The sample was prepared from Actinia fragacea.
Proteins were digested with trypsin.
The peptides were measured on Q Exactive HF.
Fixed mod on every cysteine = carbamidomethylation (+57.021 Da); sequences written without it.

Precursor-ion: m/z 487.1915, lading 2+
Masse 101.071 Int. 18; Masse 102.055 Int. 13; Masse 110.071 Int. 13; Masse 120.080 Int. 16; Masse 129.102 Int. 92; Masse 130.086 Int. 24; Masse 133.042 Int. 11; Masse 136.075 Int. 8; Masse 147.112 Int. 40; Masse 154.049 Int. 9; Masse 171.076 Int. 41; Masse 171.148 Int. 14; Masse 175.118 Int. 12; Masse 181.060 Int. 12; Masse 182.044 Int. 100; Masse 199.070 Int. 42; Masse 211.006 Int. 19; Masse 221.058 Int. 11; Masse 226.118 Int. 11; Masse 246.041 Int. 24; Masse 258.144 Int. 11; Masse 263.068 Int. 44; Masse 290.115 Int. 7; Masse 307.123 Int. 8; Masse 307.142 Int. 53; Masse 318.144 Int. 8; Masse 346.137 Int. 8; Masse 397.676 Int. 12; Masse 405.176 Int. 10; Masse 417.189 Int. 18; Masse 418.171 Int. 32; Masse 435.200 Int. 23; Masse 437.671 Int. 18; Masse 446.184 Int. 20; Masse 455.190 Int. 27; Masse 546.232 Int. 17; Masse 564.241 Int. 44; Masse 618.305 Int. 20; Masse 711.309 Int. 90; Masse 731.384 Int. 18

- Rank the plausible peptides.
  DM(ox)FEQCK
Chance of being right: 99%

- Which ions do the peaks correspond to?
  imm. Q	101.071
imm. E	102.055
imm. F	120.080
y1-H2O	129.102
y1-NH3	130.086
imm. C(cam)	133.042
y1	147.112
b2-CH4SO	199.070
b2	263.068
y2-NH3	290.115
y2	307.142
b3-CH4SO	346.137
FEQ internal	405.176
y3-H2O	417.189
y3-NH3	418.171
y3	435.200
precursor-CH4SO++	455.190
y4-H2O	546.232
y4	564.241
y5	711.309

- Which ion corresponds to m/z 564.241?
  m/z 564.241 corresponds to y4, i.e. the last 4 residues (EQCK), charge 1+.